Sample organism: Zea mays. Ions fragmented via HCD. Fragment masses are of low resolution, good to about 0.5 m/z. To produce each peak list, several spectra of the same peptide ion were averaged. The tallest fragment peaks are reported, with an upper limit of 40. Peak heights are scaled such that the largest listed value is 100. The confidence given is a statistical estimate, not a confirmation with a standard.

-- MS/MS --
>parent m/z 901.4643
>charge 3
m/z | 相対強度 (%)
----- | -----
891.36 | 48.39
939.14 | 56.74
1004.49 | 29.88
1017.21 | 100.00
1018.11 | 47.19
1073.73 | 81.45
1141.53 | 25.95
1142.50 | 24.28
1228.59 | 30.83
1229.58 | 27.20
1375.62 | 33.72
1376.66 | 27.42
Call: LNTEVLGVSIDSVFSHLAW[+15.9949]VQTDR
ID confidence: high
PTMs: oxidation on W19; Formula: C120H188N32O39; Calculated monoisotopic mass: 2701.3711 Da; Stretches of unproven order: L1-V5, G7-V8, S9-V13, S15-H16, A18-R24
Peaks accounted for:
891.36 y7
1004.49 y8 +L
1228.59 y10 +SH
1375.62 y11 +F
939.14 y16^2
1017.21 y18^2 +GV
1073.73 y19^2 +L
1141.53 y9 or b11
1229.58 y10 13C
1376.66 y11 13C